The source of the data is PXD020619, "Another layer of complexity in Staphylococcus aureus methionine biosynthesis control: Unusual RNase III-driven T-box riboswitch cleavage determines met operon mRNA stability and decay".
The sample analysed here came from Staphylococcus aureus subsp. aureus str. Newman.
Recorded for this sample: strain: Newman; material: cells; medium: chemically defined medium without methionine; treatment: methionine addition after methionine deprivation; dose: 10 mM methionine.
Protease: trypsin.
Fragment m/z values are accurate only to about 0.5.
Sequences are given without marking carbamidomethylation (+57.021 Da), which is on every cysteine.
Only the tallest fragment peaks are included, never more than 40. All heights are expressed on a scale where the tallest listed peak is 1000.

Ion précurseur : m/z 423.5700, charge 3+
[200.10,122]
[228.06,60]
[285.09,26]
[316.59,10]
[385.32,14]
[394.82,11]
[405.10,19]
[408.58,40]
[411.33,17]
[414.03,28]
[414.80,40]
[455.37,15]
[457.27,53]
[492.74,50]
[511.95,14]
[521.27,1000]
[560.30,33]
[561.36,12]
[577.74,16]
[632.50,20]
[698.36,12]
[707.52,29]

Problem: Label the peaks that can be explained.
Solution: 521.27 y(9)++, 698.36 b(6)+, 457.27 y(4)-NH3+, 200.10 a(2)+

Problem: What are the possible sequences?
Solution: INNLDKPNNVK - 99%

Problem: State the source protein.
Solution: Acriflavin resistance protein (NWMN_2162, A0A0H3K9Y3), residues 863 to 873.

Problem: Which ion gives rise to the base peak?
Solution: mz=521.27; ion=y(9)++; description=the last 9 residues (NLDKPNNVK), charge 2+

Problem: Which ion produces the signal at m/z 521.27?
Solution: The peak at m/z 521.27 is assigned to y(9)++, which represents the last 9 residues (NLDKPNNVK), charge 2+.